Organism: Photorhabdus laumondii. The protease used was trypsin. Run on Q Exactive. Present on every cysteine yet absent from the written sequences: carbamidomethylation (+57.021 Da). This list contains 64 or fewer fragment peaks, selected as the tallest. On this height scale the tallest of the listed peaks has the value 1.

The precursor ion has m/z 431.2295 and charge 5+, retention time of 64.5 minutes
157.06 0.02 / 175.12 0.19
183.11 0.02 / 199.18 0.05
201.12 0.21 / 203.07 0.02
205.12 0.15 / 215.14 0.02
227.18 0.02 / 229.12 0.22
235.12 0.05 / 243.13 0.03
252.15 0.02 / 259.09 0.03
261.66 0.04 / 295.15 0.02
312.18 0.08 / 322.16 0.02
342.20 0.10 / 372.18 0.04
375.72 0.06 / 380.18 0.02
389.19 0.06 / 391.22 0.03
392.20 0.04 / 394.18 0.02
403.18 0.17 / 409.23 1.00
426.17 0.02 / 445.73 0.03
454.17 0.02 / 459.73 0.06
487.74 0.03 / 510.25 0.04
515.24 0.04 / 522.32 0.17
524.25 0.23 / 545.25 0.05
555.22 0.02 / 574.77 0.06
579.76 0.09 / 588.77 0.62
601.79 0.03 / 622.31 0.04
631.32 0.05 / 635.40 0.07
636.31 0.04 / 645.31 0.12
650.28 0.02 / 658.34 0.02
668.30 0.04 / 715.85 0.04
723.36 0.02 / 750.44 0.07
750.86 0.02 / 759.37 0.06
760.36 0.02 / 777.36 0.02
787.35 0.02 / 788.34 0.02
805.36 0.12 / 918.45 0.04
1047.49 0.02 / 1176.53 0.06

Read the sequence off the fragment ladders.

The precursor at m/z 431.2295 with charge 5+ has a neutral mass of 2151.111 Da.

Start at 19.018 (water plus a proton) and follow the y series from the C-terminus:
y1 175.12: +156.10 = R
y2 312.18: +137.06 = H
y3 409.23: +97.05 = P
y4 522.32: +113.09 = L/I
y5 635.40: +113.08 = L/I
Gap from the last y ion to MH+: 1516.72 = a gap, left open

b series from the N-terminal end, starting value H+ (1.007):
b2 203.07: +202.06 = tentatively A + M, or D + S, order unknown
b4 454.17: +251.10 = tentatively H + N, order unknown
b5 555.22: +101.05 = T
b6 668.30: +113.08 = L/I
b7 805.36: +137.06 = H
b8 918.45: +113.09 = L/I
b9 1047.49: +129.04 = E
b10 1176.53: +129.04 = E

Between the cleavages of b 1176.53 and y 635.40, by the precursor mass: 341.20 = a gap, left open

These singly charged ions give only part of the sequence: <gap 202.06><gap 251.10>TLHLEE<gap 341.20>LLPHR. Read L as L or I.

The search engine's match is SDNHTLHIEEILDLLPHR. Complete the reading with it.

SD weighs 202.059, for the gap of 202.06.
NH weighs 251.102, for the gap of 251.10.
ILD weighs 341.195, for the gap of 341.20.
Peptide mass: 2151.107 Da (calculated).

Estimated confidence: very high
Assigned peaks:
- y1, 175.12
- y2, 312.18
- y3, 409.23
- y3²⁺, 205.12
- y4, 522.32
- y4²⁺, 261.66
- y5, 635.40
- y6²⁺, 375.72
- b2, 203.07
- b4, 454.17
- b5, 555.22
- b6, 668.30
- b7, 805.36
- b7²⁺, 403.18
- b8, 918.45
- b8²⁺, 459.73
- b9, 1047.49
- b9²⁺, 524.25
- b10, 1176.53
- b10²⁺, 588.77
- b11²⁺, 645.31
- b13²⁺, 759.37
- y2-NH3, 295.15
- y3-H2O, 391.22
- y3-NH3, 392.20
- b6-H2O, 650.28
- b7-H2O, 787.35
- b7-H2O²⁺, 394.18
- b9-H2O²⁺, 515.24
- b10-H2O²⁺, 579.76
- b11-H2O²⁺, 636.31
- b13-NH3²⁺, 750.86
- a4, 426.17
- a7, 777.36
- internal IL-CO, 199.18
- internal LD-CO, 201.12
- internal TL, 215.14
- internal IL, 227.18
- internal LD, 229.12
- internal PH, 235.12
- internal IE, 243.13
- internal EE, 259.09
- internal ILD, 342.20
- internal IEE, 372.18
- b7-H2O M+1, 788.34